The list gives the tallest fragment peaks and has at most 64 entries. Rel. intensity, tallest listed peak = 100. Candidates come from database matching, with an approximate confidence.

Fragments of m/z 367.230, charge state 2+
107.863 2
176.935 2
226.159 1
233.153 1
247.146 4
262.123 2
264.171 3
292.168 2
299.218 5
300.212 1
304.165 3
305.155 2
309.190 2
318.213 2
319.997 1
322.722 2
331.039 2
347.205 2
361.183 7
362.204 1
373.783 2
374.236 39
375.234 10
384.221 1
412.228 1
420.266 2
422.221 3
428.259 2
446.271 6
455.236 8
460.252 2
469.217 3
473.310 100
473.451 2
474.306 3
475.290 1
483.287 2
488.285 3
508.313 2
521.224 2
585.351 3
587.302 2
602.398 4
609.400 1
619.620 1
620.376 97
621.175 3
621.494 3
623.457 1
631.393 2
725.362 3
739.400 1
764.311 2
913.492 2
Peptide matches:
  LFVIGGK (0.60)
  something else (0.40)
Neutral mass: 732.445 Da
Peak annotations: 247.146 int(FV), 374.236 y4, 473.310 b4, 620.376 y6

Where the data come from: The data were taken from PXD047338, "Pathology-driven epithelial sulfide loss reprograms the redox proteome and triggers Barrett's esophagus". Origin (species): Homo sapiens. Sample details: material: esophageal biopsy. Cleaved with trypsin. Spectra from timsTOF Pro 2.